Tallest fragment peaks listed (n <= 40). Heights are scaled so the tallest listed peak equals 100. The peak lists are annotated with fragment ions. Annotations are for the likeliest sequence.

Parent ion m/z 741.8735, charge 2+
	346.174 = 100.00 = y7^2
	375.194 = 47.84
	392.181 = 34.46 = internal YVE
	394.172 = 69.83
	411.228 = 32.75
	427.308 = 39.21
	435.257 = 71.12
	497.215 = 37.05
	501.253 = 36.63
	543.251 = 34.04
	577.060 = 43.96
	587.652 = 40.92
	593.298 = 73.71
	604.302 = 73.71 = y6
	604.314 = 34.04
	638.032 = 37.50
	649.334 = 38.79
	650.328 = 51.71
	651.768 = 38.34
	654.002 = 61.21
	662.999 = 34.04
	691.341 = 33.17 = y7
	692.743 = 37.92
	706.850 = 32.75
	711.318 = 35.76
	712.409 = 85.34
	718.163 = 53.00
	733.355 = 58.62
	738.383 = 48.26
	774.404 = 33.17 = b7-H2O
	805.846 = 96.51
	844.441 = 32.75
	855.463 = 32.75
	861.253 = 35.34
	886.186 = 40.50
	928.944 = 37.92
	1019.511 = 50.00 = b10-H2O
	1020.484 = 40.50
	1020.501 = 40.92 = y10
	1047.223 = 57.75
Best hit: LSYVESISSAAKNN (good)
Calculated mass: 1481.7362 Da
Explained intensity: 19%
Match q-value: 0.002
From protein: NEDD8 ultimate buster 1 (Nub1, P54729)
Taxon: Mus musculus
Observed mass: 1481.732 Da

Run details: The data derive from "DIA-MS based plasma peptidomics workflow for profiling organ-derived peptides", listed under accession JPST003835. Sample species: Mus musculus. Conditions of this sample: material: muscle; extract: endogenous peptide extract. A protease was not used on the sample before the peptides were measured. The data come from timsTOF HT.